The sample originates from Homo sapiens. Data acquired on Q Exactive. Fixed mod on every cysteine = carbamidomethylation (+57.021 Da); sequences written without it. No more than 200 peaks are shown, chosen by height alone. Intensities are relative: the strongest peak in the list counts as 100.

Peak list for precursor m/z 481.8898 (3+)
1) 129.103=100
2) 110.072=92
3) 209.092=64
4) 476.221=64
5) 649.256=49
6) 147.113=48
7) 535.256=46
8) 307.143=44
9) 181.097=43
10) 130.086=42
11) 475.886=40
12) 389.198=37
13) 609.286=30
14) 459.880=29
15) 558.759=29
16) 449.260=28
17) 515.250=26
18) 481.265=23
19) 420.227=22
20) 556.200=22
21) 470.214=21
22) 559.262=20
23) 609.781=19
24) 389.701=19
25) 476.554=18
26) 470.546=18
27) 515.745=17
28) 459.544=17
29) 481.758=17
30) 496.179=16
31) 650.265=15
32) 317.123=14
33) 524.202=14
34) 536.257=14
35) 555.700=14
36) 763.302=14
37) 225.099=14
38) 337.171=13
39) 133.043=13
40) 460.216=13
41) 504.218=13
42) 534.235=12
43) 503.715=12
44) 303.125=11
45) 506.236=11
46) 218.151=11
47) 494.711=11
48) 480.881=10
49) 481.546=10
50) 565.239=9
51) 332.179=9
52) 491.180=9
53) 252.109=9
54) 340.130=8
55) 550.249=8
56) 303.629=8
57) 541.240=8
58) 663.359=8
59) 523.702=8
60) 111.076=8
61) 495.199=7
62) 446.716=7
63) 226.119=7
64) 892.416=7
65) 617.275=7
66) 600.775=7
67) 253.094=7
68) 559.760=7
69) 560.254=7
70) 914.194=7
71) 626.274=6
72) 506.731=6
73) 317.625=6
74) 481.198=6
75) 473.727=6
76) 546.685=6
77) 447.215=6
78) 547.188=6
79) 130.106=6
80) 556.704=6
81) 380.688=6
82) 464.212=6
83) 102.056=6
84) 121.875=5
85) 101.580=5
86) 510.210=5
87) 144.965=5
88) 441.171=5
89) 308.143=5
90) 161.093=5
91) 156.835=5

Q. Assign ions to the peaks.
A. y1 (147.113), y2 (307.143), y3 (420.227), y4 (535.256), y5 (663.359), y5(2+) (332.179), y6(2+) (389.198), y7 (892.416), y7(2+) (446.716), y8(2+) (515.250), y9(2+) (558.759), y10(2+) (609.286), y1-18 (129.103), y1-17 (130.086), y6-17(2+) (380.688), y8-18(2+) (506.236), y8-17(2+) (506.731), y9-17(2+) (550.249), y10-17(2+) (600.775), b2-18 (209.092), b5-18 (534.235), b7-18 (763.302), b9-18(2+) (503.715), b9-17(2+) (504.218), b10-18(2+) (560.254), a1 (102.056), precursor-18(3+) (475.886), precursor-17(3+) (476.221), int SH (225.099), int HD (253.094), int SHD (340.130), int TSHD (441.171), immonium H (110.072), immonium C(cam) (133.043), immonium H 13C (111.076), y1-18 13C (130.106), y2 13C (308.143), y6(2+) 13C (389.701), y7(2+) 13C (447.215), precursor-17(3+) 13C (476.554), y8(2+) 13C (515.745), y4 13C (536.257), y9(2+) 13C (559.262), y9(2+) 13C2 (559.760), y10(2+) 13C (609.781)

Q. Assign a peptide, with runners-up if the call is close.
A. {"EPTSHDNKDICK": "99%"}

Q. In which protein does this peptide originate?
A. E3 SUMO-protein ligase RanBP2 (RANBP2, P49792), residues 1325 to 1336.

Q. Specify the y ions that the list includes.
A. y1, y2, y3, y4, y5, y6, y7, y8, y9 and y10.